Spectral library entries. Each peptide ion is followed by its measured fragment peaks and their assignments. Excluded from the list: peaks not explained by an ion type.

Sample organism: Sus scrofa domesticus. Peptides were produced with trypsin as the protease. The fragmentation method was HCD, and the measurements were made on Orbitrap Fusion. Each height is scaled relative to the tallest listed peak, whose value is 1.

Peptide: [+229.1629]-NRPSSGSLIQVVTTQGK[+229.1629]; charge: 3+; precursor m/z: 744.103
101.071 0.08 = immonium Q
230.170 1.00 = tag ion
376.275 0.41 = y1
433.297 0.35 = y2
514.787 0.23 = b8++
544.326 0.10 = y3-NH3
561.354 0.26 = y3
571.329 0.30 = b9++
635.358 0.98 = b10++
662.400 0.27 = y4
684.893 0.32 = b11++
734.424 0.08 = b12++
763.449 0.46 = y5
862.517 0.25 = y6
961.582 0.09 = y7
1000.572 0.08 = a8
1028.566 0.12 = b8
1113.653 0.10 = a9
1141.649 0.13 = b9
Estimated probability: 0.99

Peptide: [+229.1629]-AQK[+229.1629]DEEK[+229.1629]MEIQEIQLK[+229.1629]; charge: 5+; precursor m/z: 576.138
101.071 0.08 = immonium Q
102.055 0.14 = immonium E
230.170 0.59 = tag ion
242.150 0.07 = int. IQ
258.108 0.05 = int. QE
301.207 0.07 = b1
376.275 0.85 = y1
429.265 0.21 = b2
451.278 0.22 = b4++
489.359 0.56 = y2
506.302 0.25 = b7+++
515.800 0.08 = b5++
549.982 0.22 = b8+++
580.321 0.05 = b6++
592.996 1.00 = b9+++
600.391 0.29 = y3-NH3
617.417 0.42 = y3
630.691 0.26 = b10+++
673.376 0.52 = b11+++
716.390 0.27 = b12+++
888.989 0.11 = b9++
945.532 0.05 = b10++
1009.558 0.05 = b11++
Estimated probability: 0.99